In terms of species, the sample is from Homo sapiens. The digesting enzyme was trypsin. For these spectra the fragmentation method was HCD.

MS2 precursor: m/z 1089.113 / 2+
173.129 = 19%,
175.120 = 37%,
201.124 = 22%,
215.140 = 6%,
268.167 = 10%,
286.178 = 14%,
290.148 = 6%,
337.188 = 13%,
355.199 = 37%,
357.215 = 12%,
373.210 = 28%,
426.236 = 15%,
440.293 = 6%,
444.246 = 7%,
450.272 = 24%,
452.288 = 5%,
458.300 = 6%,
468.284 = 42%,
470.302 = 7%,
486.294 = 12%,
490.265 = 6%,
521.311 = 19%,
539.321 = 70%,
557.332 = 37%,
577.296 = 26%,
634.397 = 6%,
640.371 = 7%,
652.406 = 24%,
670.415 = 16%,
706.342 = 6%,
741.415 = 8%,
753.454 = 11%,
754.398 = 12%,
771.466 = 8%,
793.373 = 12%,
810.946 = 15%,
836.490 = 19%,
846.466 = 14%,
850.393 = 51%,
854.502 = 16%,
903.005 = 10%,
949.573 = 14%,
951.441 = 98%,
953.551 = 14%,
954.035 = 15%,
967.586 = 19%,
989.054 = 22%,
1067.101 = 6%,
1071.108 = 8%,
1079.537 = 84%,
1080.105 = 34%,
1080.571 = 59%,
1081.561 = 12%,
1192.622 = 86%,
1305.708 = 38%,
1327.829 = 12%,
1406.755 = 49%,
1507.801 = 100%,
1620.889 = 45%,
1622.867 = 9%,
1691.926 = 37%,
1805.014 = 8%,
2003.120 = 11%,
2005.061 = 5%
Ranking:
  SIATLAITTLLKTGSESSIDR | 99%
PTMs: none; Calculated monoisotopic mass: 2176.1951 Da; Share of listed intensity explained: 81%; Backbone bonds with an ion: 17 of 20; Order not shown by the fragments: S1-I2, A3-T4, S18-I19
What each peak is:
173.129  a2
175.120  y1
201.124  b2
215.140  int. TL
268.167  int. IAT-18
286.178  int. IAT
290.148  y2
355.199  b4-18
357.215  int. ATLA
373.210  b4
458.300  a5
468.284  b5-18
486.294  b5
490.265  y4
539.321  b6-18
557.332  b6
577.296  y5
652.406  b7-18
670.415  b7
706.342  y6
753.454  b8-18
754.398  y14^2
771.466  b8
793.373  y7
810.946  y15^2
846.466  y16^2
850.393  y8
854.502  b9-18
903.005  y17^2
951.441  y9
967.586  b10-18
989.054  y19^2
1079.537  y10
1080.105  precursor-18^2
1192.622  y11
1305.708  y12
1327.829  b13
1406.755  y13
1507.801  y14
1620.889  y15
1691.926  y16
1805.014  y17